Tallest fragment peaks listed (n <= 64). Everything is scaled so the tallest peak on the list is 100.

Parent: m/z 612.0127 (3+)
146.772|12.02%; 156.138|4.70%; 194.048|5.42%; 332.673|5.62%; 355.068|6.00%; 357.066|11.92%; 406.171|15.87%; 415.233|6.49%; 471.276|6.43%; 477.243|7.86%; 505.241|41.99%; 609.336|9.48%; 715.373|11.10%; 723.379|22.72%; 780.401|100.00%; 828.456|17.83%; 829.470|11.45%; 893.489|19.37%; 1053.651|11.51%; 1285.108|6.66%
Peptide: [+57.0215]-SFNVPLLLLGGGGYTIR (prob. 70%)
Peak labels:
* 609.336 = y5
* 723.379 = y7
* 780.401 = y8
* 893.489 = y9
* 406.171 = b3
* 505.241 = b4
* 715.373 = b6
* 828.456 = b7
* 477.243 = a4

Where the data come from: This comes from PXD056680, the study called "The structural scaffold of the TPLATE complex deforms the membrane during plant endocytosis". Source organism: Arabidopsis thaliana. Proteolysis: trypsin.